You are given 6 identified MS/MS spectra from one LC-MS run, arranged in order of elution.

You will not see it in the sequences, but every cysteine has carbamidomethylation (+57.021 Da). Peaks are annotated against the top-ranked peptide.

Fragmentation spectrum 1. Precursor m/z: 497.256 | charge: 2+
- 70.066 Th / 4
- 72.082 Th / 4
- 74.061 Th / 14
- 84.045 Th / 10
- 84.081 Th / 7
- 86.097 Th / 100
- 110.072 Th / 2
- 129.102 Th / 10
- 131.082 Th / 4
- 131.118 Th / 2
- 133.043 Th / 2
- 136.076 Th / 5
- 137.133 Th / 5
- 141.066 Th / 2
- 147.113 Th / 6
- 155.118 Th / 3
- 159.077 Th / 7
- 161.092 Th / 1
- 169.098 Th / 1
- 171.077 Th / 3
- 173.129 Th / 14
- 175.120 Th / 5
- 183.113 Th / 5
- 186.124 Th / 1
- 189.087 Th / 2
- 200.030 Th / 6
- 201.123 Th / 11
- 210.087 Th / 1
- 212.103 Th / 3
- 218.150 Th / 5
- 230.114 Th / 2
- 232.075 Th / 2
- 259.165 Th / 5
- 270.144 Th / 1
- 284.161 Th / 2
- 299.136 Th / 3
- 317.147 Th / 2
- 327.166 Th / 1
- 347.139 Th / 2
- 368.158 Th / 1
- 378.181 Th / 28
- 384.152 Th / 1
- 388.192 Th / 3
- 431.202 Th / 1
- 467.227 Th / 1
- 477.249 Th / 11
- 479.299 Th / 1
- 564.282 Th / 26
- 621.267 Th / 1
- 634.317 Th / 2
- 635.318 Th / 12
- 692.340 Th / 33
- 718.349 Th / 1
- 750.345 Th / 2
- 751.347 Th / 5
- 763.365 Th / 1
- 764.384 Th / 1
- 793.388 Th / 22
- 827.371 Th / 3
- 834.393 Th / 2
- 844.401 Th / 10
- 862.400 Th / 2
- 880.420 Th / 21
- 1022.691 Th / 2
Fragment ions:
147.113 y1
218.150 y2
378.181 y3
477.249 y4
564.282 y5
635.318 y6
692.340 y7
793.388 y8
880.420 y9
201.123 b2
129.102 y1-H2O
388.192 y8-H2O++
183.113 b2-H2O
284.161 b3-H2O
173.129 a2
131.082 int(TG-CO)
141.066 int(TG-H2O)
159.077 int(TG)
161.092 int(ST-CO)
171.077 int(ST-H2O)
189.087 int(ST)
212.103 int(TGA-H2O)
230.114 int(TGA)
232.075 int(CA)
317.147 int(STGA)
347.139 int(SVC)
72.082 imm(V)
74.061 imm(T)
84.081 imm(K-NH3)
86.097 imm(L/I)
133.043 imm(C(cam))
Possible sequences:
  ISTGASVCAK, 99%

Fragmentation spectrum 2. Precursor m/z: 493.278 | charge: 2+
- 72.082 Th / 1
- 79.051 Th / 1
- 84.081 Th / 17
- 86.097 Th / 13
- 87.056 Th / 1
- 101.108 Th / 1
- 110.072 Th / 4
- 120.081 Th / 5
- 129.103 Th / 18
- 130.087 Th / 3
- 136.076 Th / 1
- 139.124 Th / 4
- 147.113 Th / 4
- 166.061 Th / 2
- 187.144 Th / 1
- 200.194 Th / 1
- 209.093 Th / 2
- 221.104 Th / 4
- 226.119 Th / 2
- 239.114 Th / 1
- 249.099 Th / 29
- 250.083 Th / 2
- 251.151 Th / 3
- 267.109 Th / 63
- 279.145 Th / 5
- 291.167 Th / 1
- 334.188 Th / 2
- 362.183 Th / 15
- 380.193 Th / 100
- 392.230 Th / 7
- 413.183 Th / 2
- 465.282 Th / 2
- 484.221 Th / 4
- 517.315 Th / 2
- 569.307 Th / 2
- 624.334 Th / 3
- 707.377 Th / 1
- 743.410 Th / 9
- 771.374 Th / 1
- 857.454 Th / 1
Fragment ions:
147.113 y1
517.315 y4
743.410 y6
857.454 y7
129.103 y1-H2O
130.087 y1-NH3
226.119 b2-NH3
101.108 a1
84.081 imm(K-NH3)
86.097 imm(L/I)
87.056 imm(N)
Possible sequences:
  KNPEWALK, 90%

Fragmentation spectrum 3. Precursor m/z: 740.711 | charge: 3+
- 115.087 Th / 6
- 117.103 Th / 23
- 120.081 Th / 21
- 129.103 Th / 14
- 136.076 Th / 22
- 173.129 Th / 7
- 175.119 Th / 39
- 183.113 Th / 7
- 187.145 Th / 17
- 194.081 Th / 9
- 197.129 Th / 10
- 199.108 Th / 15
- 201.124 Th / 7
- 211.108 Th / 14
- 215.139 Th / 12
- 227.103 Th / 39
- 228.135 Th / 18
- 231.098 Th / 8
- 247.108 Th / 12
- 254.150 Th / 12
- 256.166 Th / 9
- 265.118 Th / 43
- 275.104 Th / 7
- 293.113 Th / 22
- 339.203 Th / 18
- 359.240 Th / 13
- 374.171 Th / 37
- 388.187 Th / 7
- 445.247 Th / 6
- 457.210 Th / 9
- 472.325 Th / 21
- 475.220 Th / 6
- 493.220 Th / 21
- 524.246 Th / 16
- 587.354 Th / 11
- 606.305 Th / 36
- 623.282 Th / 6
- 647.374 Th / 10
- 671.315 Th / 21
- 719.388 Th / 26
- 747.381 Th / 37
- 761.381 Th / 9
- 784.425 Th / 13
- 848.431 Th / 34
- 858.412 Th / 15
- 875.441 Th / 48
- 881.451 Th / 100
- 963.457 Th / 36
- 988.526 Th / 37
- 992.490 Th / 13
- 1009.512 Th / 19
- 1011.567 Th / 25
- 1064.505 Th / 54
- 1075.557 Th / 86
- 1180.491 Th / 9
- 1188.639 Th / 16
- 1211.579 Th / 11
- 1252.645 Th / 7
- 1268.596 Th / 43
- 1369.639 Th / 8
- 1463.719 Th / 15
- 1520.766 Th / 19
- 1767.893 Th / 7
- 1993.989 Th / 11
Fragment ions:
175.119 y1
524.246 y4
671.315 y5
881.451 y7
1009.512 y8
1463.719 y12
1520.766 y13
228.135 b2
606.305 b11++
992.490 y8-NH3
875.441 y15-NH3++
211.108 b2-NH3
254.150 int(VGP)
339.203 int(QPL)
374.171 int(PEF)
445.247 int(PLFS)
120.081 imm(F)
Possible sequences:
  VQPEFVGPDNKQPLFSFDR, 90%
Further peaks fit a co-eluting peptide: EYLSLQCDIALR/2 at m/z 740.88, with b2 293.113, y3 359.240, y4 472.325, y5 587.354, y6 747.381, y8 988.526, y9 1075.557, y10 1188.639

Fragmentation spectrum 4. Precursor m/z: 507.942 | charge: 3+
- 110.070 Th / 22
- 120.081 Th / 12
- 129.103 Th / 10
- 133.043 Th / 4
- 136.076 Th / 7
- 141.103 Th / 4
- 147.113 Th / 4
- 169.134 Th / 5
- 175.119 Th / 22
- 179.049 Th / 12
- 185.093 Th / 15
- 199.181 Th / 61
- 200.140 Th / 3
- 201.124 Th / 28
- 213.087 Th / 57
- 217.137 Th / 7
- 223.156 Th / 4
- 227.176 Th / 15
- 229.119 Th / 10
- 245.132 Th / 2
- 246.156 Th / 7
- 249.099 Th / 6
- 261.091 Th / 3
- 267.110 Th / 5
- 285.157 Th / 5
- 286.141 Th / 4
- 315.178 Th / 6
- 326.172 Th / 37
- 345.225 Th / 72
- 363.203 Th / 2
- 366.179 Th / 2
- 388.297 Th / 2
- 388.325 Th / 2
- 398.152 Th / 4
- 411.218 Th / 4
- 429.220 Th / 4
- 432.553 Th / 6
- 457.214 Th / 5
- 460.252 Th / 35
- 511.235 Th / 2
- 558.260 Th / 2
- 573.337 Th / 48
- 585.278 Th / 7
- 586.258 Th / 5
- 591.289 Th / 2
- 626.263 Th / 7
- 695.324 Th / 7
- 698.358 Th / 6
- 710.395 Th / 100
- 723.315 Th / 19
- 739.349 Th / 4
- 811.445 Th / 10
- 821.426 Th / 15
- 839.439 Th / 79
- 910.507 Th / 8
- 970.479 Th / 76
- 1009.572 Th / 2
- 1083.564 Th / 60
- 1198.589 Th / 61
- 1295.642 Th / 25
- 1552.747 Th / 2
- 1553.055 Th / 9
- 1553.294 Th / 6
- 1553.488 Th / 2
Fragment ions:
175.119 y1
345.225 y3
460.252 y4
573.337 y5
710.395 y6
839.439 y7
970.479 y8
1083.564 y9
1198.589 y10
1295.642 y11
432.553 y11+++
227.176 b2
821.426 y7-H2O
411.218 y7-H2O++
591.289 y10-NH3++
199.181 a2
185.093 int(PD-CO)
201.124 int(DL-CO)
213.087 int(PD)
217.137 int(LM-CO)
229.119 int(DL)
245.132 int(LM)
249.099 int(EH-H2O)
261.091 int(ME)
267.110 int(EH)
286.141 int(IDG)
326.172 int(LPD)
366.179 int(HID)
398.152 int(MEH)
457.214 int(PDLM)
511.235 int(LMEH)
586.258 int(PDLME)
723.315 int(PDLMEH)
110.070 imm(H)
Possible sequences:
  ILPDLMEHIDGLR, 99%

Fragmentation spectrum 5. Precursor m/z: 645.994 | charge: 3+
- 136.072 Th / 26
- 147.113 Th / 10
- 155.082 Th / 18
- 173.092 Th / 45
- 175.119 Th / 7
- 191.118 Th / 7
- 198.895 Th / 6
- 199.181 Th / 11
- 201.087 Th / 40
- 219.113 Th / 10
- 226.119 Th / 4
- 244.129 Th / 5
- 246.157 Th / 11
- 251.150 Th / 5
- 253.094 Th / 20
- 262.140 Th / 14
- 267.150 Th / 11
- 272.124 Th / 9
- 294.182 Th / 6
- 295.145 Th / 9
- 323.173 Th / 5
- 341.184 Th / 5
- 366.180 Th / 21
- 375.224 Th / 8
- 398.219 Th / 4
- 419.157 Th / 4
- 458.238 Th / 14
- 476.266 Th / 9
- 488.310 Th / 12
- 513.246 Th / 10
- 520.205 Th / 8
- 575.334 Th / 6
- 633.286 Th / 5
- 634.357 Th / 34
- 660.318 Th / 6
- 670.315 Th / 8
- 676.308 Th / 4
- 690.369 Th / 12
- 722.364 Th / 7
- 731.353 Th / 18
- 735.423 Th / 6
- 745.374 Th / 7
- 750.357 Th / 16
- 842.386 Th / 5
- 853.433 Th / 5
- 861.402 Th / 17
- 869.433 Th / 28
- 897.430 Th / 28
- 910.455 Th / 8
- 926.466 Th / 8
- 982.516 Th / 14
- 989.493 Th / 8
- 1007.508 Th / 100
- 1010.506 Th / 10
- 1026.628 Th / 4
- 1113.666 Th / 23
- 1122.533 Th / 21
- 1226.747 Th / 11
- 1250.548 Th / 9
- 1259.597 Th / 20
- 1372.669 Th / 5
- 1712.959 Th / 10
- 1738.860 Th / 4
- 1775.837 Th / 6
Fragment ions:
147.113 y1
294.182 y2
634.357 y6
926.466 y8
750.357 b6
897.430 b7
1010.506 b8
722.364 a6
869.433 a7
982.516 a8
Possible sequences:
  FDRPAYFIYEPGSVFK, 90%
Further peaks fit a co-eluting peptide: AEAFFLHDPGYSDLLDK/3 at m/z 646.65, with b2 201.087, y2 262.140, b3 272.124, y3 375.224, y4 488.310, y6 690.369, y7 853.433, y8 910.455, y9 1007.508, y10 1122.533, y11 1259.597, y12 1372.669

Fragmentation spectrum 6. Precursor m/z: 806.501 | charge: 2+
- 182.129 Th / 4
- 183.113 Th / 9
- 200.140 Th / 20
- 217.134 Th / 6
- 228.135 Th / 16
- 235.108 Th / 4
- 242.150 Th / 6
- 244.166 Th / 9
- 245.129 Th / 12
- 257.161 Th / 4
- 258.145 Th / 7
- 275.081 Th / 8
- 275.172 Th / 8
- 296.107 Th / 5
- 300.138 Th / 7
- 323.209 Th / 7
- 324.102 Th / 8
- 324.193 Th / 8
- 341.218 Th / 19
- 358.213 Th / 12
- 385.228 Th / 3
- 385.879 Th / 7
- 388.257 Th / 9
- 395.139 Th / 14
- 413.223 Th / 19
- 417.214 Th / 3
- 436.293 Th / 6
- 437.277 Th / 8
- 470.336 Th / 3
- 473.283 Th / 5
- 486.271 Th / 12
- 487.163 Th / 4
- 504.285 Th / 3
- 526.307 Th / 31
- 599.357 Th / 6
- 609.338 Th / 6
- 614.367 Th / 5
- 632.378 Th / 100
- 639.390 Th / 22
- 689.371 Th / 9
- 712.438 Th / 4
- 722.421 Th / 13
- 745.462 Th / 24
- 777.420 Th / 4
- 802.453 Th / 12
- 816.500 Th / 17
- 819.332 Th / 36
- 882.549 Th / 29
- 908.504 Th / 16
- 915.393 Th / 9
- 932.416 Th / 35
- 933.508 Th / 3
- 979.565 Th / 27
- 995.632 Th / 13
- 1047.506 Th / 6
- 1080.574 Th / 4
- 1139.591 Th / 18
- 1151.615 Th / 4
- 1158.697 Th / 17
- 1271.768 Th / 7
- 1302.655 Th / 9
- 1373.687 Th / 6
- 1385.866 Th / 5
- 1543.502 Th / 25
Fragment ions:
244.166 y2
470.336 y4
882.549 y8
995.632 y9
1158.697 y10
228.135 b2
341.218 b3
323.209 b3-H2O
324.193 b3-NH3
436.293 b4-H2O
437.277 b4-NH3
599.357 b5-H2O
712.438 b6-H2O
200.140 a2
300.138 int(PAM)
358.213 int(MII)
413.223 int(IPAM)
526.307 int(PAMII)
639.390 int(PAMIIL)
Possible sequences:
  QVLLYIPAMIILPK, 99%
Further peaks fit a co-eluting peptide: NCTESLNILAYCYALPFLQK/3 at m/z 806.73, with b2 275.081, y2 275.172, y3 388.257, y5 632.378, y6 745.462, y7 816.500, b7 819.332, b8 932.416, y8 979.565, y9 1139.591, y10 1302.655, y11 1373.687

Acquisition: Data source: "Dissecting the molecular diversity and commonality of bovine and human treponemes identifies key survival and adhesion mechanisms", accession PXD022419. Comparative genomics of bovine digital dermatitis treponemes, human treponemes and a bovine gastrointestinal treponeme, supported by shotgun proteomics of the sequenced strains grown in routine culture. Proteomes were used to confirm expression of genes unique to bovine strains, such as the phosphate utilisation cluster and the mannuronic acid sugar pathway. Conditions of this sample: organism: Treponema phagedenis; material: cell pellet. The digestion used trypsin. Note that the instrument was Q Exactive.